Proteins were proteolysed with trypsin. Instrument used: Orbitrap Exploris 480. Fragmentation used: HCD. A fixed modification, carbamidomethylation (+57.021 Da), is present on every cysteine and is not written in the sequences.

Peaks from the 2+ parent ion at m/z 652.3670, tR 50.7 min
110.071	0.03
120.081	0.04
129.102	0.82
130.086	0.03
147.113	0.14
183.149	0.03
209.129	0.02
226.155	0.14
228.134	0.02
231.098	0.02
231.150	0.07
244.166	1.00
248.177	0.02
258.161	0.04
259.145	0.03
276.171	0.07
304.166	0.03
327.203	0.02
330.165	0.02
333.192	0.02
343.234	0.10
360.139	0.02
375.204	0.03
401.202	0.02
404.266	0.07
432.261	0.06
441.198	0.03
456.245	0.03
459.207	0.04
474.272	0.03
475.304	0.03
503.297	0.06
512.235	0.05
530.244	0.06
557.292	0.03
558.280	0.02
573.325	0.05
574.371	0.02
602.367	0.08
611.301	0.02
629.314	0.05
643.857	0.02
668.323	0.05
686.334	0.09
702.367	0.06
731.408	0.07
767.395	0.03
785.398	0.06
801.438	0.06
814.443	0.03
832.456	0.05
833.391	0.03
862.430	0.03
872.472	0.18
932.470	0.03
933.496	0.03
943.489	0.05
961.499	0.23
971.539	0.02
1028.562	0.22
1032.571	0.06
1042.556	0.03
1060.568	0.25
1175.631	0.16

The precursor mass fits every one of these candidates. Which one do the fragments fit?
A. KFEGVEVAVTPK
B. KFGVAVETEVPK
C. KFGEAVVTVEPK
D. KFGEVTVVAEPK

B, peptide KFGVAVETEVPK. Matching the b and y ions to the spectrum gives 6 for A, 19 for B, 11 for C and 8 for D.

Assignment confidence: 99%
What each peak is:
Imm-F 120.08
y1-H2O 129.10
y1-NH3 130.09
y1 147.11
y2-H2O 226.16
internal GVA 228.13
internal ET 231.10
y2 244.17
a2 248.18
b2-H2O 258.16
b2-NH3 259.15
b2 276.17
internal FGV 304.17
internal GVAV 327.20
internal VET 330.17
b3 333.19
y3 343.23
internal ETE 360.14
internal FGVA 375.20
internal AVET 401.20
a4 404.27
b4 432.26
internal VETE 459.21
a5 475.30
b5 503.30
y5 573.33
a6 574.37
b6 602.37
parent-NH3²⁺ 643.86
y6 702.37
b7 731.41
y7 801.44
b8-H2O 814.44
b8 832.46
y8 872.47
b9-H2O 943.49
b9 961.50
y9 971.54
y10 1028.56
a10 1032.57
b10-H2O 1042.56
b10 1060.57
y11 1175.63